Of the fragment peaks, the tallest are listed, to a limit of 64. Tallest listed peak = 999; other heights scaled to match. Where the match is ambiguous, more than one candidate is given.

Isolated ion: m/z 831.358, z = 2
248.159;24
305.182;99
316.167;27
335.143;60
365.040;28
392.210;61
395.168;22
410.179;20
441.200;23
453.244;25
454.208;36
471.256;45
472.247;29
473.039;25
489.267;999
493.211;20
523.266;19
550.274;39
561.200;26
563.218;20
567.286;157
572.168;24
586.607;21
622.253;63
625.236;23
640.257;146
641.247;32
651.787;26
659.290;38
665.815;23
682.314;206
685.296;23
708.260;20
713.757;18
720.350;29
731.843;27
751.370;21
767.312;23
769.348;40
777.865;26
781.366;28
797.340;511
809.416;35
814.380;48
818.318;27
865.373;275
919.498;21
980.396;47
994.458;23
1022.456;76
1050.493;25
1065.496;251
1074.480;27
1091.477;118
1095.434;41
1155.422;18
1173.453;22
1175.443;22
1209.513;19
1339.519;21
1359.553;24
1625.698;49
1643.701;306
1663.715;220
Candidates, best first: {"HSQTIDDPQC[+47.9847]PSGTK": "90%"}
PTMs: trioxidation on C10 | Calculated monoisotopic mass: 1660.6999 Da | Explained intensity: 62% | Cleavages seen: 9 of 14 | Protein: Collagen alpha-1(IV) chain (COL4A1, P02462) | Location: 1451-1465 | Observed mass: 1660.701 Da
Annotation:
248.159;24 [y2]
305.182;99 [y3]
316.167;27 [?]
335.143;60 [b3-H2O]
365.040;28 [?]
392.210;61 [y4]
395.168;22 [?]
410.179;20 [?]
441.200;23 [int. IDDP]
453.244;25 [?]
454.208;36 [b4]
471.256;45 [y5-H2O]
472.247;29 [y5-NH3]
473.039;25 [?]
489.267;999 [y5]
493.211;20 [?]
523.266;19 [?]
550.274;39 [?]
561.200;26 [int. PQC[+47.9847]PS]
563.218;20 [?]
567.286;157 [b5]
572.168;24 [?]
586.607;21 [?]
622.253;63 [y6-H2O]
625.236;23 [?]
640.257;146 [y6]
641.247;32 [?]
651.787;26 [?]
659.290;38 [?]
665.815;23 [?]
682.314;206 [b6]
685.296;23 [?]
708.260;20 [?]
713.757;18 [?]
720.350;29 [?]
731.843;27 [?]
751.370;21 [?]
767.312;23 [?]
769.348;40 [a7]
777.865;26 [?]
781.366;28 [?]
797.340;511 [b7]
809.416;35 [?]
814.380;48 [?]
818.318;27 [?]
865.373;275 [y8]
919.498;21 [?]
980.396;47 [y9]
994.458;23 [a9]
1022.456;76 [b9]
1050.493;25 [?]
1065.496;251 [?]
1074.480;27 [?]
1091.477;118 [?]
1095.434;41 [y10]
1155.422;18 [b10-H2O]
1173.453;22 [b10]
1175.443;22 [?]
1209.513;19 [?]
1339.519;21 [b12-H2O]
1359.553;24 [?]
1625.698;49 [?]
1643.701;306 [?]
1663.715;220 [?]

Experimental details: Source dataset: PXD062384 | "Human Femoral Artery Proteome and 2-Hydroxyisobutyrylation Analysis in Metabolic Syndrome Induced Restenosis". Species sampled: Homo sapiens. The proteins were cleaved with trypsin. Acquisition was done on timsTOF Pro. Fragment peaks have been charge-reduced to 1+ wherever their charge could be determined.